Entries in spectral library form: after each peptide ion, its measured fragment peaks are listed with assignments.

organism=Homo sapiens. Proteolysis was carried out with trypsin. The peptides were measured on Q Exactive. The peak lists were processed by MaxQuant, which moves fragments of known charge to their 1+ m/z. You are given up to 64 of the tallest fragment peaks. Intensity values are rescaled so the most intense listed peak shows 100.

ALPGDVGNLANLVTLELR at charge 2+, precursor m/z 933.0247
1583.87 | 5.4 = y15
1411.83 | 8.5 = y13
1312.76 | 23.1 = y12
1255.76 | 7.4 = y11
1141.69 | 10.2 = y10
1028.62 | 44.0 = y9
957.58 | 19.8 = y8
843.55 | 7.2 = y7
743.44 | 3.4
730.45 | 7.3 = y6
663.75 | 3.6
632.40 | 6.6
631.38 | 11.7 = y5
624.40 | 3.9
586.70 | 6.4
552.37 | 3.3
549.68 | 5.6
495.22 | 5.3
475.63 | 3.5
469.18 | 3.4
467.29 | 7.5
457.29 | 5.6
448.62 | 4.3
369.18 | 8.0 = int. PGDV
341.19 | 7.4
288.20 | 9.2 = y2
270.11 | 30.5 = int. PGD
263.14 | 5.8
260.20 | 7.1
242.15 | 3.5
231.05 | 5.0
231.03 | 17.1
228.14 | 6.4
226.12 | 4.4
215.14 | 4.0
201.12 | 6.7
199.10 | 6.2
178.05 | 4.8
177.11 | 20.7
175.12 | 10.9 = y1
175.10 | 3.3
173.08 | 14.0
164.11 | 4.5
159.09 | 6.7
159.07 | 5.9
157.13 | 11.1 = a2
155.08 | 3.9
155.07 | 100.0
153.06 | 5.6
147.11 | 5.8
143.07 | 6.5
141.06 | 14.2
140.14 | 8.0
137.06 | 9.8
136.08 | 13.8
133.09 | 84.9
131.07 | 11.5
130.07 | 4.6
129.10 | 7.4
127.08 | 3.4
127.04 | 5.7
125.06 | 9.3
124.08 | 5.2
120.08 | 17.1
Reliability: 99%